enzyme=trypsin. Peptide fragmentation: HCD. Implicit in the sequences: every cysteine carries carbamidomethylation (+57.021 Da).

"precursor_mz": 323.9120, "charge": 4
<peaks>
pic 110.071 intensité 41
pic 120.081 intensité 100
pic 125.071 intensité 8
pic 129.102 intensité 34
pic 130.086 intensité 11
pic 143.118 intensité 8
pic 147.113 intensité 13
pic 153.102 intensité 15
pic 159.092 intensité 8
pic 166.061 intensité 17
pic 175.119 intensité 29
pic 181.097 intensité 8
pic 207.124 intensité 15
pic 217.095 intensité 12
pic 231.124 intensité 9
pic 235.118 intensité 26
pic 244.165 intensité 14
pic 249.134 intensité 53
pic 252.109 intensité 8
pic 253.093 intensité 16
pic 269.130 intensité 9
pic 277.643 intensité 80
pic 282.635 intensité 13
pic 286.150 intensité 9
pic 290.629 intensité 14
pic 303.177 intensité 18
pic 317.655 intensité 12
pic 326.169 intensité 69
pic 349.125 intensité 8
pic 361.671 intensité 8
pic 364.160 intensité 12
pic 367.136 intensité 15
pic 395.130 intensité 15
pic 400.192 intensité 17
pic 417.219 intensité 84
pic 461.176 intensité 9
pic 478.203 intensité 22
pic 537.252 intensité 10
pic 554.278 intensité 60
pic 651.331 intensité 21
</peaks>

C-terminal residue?
Arginine (R).

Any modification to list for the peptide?
No, there is none to report.

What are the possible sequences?
KHDNFPHNQR
P(correct): 99%
Could also be: n/a

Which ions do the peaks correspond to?
175.119 is y1, 303.177 is y2, 417.219 is y3, 554.278 is y4, 277.643 is y4^2, 651.331 is y5, 326.169 is y5^2, 286.150 is y2-NH3, 400.192 is y3-NH3, 537.252 is y4-NH3, 269.130 is y4-NH3^2, 317.655 is y5-NH3^2, 249.134 is b2-NH3, 125.071 is b2-NH3^2, 364.160 is b3-NH3, 478.203 is b4-NH3, 207.124 is int(PH-CO), 235.118 is int(PH), 252.109 is int(HN), 253.093 is int(HD), 367.136 is int(HDN), 110.071 is H immonium, 120.081 is F immonium

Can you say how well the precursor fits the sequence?
The theoretical value, m/z 323.9115, yields a relative error of +1.4 ppm.

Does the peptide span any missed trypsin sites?
The sequence shows 1: after K1.